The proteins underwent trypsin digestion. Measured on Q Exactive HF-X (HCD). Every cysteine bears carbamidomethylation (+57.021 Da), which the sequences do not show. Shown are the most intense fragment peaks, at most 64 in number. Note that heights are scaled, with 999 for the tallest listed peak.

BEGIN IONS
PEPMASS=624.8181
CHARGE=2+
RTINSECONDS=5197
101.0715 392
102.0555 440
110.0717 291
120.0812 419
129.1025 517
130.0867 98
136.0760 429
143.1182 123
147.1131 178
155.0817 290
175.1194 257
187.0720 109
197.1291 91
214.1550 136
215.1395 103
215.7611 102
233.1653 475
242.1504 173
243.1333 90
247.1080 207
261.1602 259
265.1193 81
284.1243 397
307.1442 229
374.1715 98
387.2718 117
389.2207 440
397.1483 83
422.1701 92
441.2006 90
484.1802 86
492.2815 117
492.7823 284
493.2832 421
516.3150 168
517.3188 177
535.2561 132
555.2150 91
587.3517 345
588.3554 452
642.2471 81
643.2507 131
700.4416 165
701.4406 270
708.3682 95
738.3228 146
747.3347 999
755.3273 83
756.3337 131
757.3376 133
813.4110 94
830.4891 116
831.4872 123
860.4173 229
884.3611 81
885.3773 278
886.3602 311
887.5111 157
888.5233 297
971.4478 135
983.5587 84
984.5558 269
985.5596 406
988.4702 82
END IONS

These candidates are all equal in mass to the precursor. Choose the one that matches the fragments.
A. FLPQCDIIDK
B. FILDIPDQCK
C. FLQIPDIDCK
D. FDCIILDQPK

C, peptide FLQIPDIDCK. Ion types: b and y; matched: 3 for A, 4 for B, 10 for C and 1 for D.

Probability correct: 99%
Annotation: [(101.0715, "imm. Q"), (120.0812, "imm. F"), (129.1025, "y1-H2O"), (130.0867, "y1-NH3"), (147.1131, "y1"), (233.1653, "a2"), (261.1602, "b2"), (307.1442, "y2"), (374.1715, "y6++"), (389.2207, "b3"), (422.1701, "y3"), (441.2006, "internal PDID"), (535.2561, "y4"), (747.3347, "y6"), (860.4173, "y7"), (971.4478, "y8-NH3"), (988.4702, "y8")]